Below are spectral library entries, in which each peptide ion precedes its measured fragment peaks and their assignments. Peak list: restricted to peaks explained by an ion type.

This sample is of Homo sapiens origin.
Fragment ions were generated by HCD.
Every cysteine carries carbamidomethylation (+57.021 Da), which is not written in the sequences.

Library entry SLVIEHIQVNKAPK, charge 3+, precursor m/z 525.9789
• 101.071 31 [imm(Q)]
• 102.055 46 [imm(E)]
• 110.072 129 [imm(H)]
• 129.102 228 [y1-H2O]
• 130.086 45 [y1-NH3]
• 141.102 33 [int. AP-CO]
• 147.113 98 [y1]
• 169.097 42 [int. AP]
• 173.128 999 [a2]
• 183.112 18 [b2-H2O]
• 185.165 116 [int. LV-CO]
• 200.140 10 [int. KA]
• 201.123 277 [b2]
• 213.160 63 [int. LV]
• 223.156 34 [int. HI-CO]
• 226.155 93 [y2-H2O]
• 242.151 21 [int. IQ]
• 244.166 403 [y2]
• 249.099 42 [int. EH-H2O]
• 251.149 34 [int. HI]
• 267.109 75 [int. EH]
• 300.192 25 [b3]
• 315.203 73 [y3]
• 380.191 83 [int. IEH]
• 443.300 11 [y4]
• 479.260 59 [int. VIEH]
• 493.278 11 [int. IEHI]
• 517.809 47 [y9^2]
• 573.327 31 [y10-H2O^2]
• 582.331 45 [y10^2]
• 638.871 60 [y11^2]
• 656.406 37 [y6]
• 688.407 71 [y12^2]
• 767.444 20 [y7-NH3]
• 784.467 64 [y7]
• 897.550 62 [y8]
• 1034.613 36 [y9]
Est. probability: 0.99